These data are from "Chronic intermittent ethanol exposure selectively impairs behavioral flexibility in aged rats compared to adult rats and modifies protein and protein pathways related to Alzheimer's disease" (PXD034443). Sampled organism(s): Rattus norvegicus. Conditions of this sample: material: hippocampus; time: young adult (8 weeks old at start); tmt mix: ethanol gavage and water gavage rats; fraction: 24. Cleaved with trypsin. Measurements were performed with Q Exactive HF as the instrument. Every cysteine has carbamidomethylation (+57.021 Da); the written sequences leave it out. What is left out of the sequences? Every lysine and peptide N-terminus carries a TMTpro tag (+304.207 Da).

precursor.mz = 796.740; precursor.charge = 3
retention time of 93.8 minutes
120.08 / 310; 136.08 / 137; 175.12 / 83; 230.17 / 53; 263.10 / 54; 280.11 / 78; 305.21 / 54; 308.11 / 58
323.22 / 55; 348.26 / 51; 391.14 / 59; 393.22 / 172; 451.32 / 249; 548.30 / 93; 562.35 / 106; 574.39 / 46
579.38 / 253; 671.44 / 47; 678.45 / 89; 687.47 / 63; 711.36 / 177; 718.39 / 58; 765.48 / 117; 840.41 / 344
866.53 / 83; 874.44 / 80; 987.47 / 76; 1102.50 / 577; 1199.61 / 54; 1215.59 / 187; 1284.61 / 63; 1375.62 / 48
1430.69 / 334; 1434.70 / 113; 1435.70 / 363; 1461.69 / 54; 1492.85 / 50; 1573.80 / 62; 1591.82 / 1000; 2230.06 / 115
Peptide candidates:
1. DAGYEFDICFTSVQK	0.99
Mods: only the fixed ones
Elemental formula: C95[13C]14H164N20[15N]4O33S
Calculated mass: 2387.1964 Da
Protein: Phosphoglycerate mutase 1 (Pgam1, P25113)
Organism: Rattus norvegicus
Measured neutral mass: 2387.198 Da
Assignments: 1102.50 -> b7 | 840.41 -> b5 | 120.08 -> imm(F) | 579.38 -> y2 | 451.32 -> y1 | 1215.59 -> b8 | 711.36 -> b4 | 136.08 -> imm(Y) | 765.48 -> y4 | 562.35 -> y2-NH3 | 548.30 -> b3 | 678.45 -> y3 | 866.53 -> y5 | 280.11 -> int(CF-CO) | 987.47 -> b6 | 308.11 -> int(CF) | 263.10 -> int(FD) | 305.21 -> tag ion | 1375.62 -> b9